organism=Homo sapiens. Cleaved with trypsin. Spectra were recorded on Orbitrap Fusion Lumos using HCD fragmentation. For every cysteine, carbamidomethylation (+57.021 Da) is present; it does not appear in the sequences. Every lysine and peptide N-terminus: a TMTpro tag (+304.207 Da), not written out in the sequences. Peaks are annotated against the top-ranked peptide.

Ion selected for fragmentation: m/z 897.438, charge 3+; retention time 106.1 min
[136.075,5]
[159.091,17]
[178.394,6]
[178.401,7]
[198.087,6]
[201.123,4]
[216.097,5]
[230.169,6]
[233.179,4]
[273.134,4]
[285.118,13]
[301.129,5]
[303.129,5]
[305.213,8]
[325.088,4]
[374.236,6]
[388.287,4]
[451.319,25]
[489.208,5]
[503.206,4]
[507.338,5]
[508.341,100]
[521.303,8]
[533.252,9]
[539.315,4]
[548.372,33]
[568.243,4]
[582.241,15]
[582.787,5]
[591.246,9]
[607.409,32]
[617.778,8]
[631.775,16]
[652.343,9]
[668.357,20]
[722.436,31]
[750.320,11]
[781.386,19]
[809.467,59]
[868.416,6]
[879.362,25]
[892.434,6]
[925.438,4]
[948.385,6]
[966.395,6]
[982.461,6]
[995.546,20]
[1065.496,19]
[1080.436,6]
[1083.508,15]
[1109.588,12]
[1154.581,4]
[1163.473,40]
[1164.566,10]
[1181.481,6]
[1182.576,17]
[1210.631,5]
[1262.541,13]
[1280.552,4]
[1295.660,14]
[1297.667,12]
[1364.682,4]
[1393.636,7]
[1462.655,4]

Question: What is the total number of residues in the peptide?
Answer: It has 19 residues.

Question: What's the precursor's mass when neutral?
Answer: The calculation (m/z − 1.00728) × 3 returns 2689.292 Da.

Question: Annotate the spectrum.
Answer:
imm W	159.091
internal TN-H2O	198.087
internal TV	201.123
internal TN	216.097
internal NW-CO	273.134
internal STN-H2O	285.118
internal NW	301.129
internal STN	303.129
intact tag	305.213
y_1	451.319
internal STNW	489.208
y_2	508.341
b_2-H3PO4	521.303
y_3	607.409
b_3-H3PO4	652.343
y_4	722.436
b_3	750.320
b_4-H3PO4	781.386
y_5	809.467
b_5-H3PO4	868.416
b_4	879.362
b_6-H3PO4	925.438
b_5-H2O	948.385
b_5	966.395
b_7-H3PO4	982.461
y_6	995.546
b_7	1080.436
b_8-H3PO4	1083.508
y_7	1109.588
b_8-H2O	1163.473
b_8	1181.481
b_9-H3PO4	1182.576
y_8	1210.631
b_9-H2O	1262.541
b_9	1280.552
b_10-H3PO4	1295.660
y_9	1297.667
b_10	1393.636
b_11-H2O	1462.655

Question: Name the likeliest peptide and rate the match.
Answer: S[Phospho]FMESGGTVLSTNWSDVGK [99%]

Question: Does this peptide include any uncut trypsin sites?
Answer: Missed sites: 0.

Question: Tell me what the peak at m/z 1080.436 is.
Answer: The m/z 1080.436 peak is b_7, meaning the first 7 residues (SFMESGG), charge 1+.